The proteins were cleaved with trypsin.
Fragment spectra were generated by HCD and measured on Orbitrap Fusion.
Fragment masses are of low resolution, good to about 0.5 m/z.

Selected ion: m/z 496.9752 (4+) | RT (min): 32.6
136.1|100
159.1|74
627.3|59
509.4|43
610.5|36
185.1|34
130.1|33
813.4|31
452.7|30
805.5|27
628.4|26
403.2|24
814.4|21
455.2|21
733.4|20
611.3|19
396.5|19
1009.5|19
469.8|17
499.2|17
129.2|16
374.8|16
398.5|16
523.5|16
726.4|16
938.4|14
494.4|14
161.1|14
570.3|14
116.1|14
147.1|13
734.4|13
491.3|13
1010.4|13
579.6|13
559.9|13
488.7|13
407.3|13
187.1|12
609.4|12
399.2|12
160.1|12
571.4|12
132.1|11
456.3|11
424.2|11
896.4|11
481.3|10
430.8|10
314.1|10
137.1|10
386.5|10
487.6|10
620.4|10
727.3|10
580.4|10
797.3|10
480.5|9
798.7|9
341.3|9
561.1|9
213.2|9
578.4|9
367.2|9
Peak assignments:
136.1  imm. Y
159.1  imm. W
627.3  y7
185.1  a2
130.1  y1-NH3
813.4  y8
805.5  b7-H2O
628.4  y7 13C
814.4  y8 13C
455.2  y5
1009.5  b9
469.8  b8^2+
129.2  y1-H2O
938.4  b8
570.3  y6
147.1  y1
1010.4  b9 13C
488.7  y9^2+
407.3  y8^2+
187.1  y2-NH3
580.4  b5
341.3  y3
213.2  b2
Candidates:
  LVEHTENDAYWGDGGHGK | 0.99
Modified residues: none
Precursor error: +0.3 ppm
Share of listed intensity explained: 50%
Bonds covered: 10 of 17
Observed mass: 1983.872 Da
Order not shown by the fragments: L1-V2, E3-T5, E6-D8, H16-G17